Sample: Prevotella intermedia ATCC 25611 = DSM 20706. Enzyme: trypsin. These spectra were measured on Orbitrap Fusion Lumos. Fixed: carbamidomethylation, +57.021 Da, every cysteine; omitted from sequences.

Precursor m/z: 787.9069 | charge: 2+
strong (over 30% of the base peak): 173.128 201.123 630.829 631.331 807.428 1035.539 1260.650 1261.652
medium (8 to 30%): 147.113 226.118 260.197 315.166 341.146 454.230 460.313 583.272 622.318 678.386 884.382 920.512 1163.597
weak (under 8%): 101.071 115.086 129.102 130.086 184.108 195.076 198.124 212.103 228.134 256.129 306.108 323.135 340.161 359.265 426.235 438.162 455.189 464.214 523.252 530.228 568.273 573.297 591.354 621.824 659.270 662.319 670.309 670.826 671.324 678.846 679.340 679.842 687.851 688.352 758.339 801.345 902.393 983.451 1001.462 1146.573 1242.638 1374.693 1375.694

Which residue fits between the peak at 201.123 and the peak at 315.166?
Gap 114.043: asparagine (N), residue mass 114.043.

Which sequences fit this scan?
SINPQDIESMTVLK (secure)

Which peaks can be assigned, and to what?
101.071 (Imm-Q) | 129.102 (y1-H2O) | 130.086 (y1-NH3) | 147.113 (y1) | 173.128 (a2) | 184.108 (internal NP-CO) | 198.124 (internal PQ-CO) | 201.123 (b2) | 212.103 (internal NP) | 226.118 (internal PQ) | 228.134 (internal IN) | 260.197 (y2) | 315.166 (b3) | 340.161 (internal NPQ) | 341.146 (internal PQD) | 359.265 (y3) | 454.230 (internal PQDI) | 455.189 (internal NPQD) | 460.313 (y4) | 523.252 (b5-NH3) | 573.297 (y10-H2O++) | 583.272 (internal PQDIE) | 591.354 (y5) | 621.824 (y11-H2O++) | 622.318 (y11-NH3++) | 630.829 (y11++) | 631.331 (y11++ 13C) | 670.309 (internal PQDIES) | 678.386 (y6) | 678.846 (y12-H2O++) | 679.340 (y12-NH3++) | 679.842 (y12-NH3++ 13C) | 687.851 (y12++) | 688.352 (y12++ 13C) | 807.428 (y7) | 920.512 (y8) | 1035.539 (y9) | 1146.573 (y10-NH3) | 1163.597 (y10) | 1242.638 (y11-H2O) | 1260.650 (y11) | 1261.652 (y11 13C) | 1374.693 (y12) | 1375.694 (y12 13C)

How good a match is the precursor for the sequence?
Error in ppm: -1.8 (calculated m/z 787.9084).

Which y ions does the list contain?
y1, y2, y3, y4, y5, y6, y7, y8, y9, y10, y11 and y12.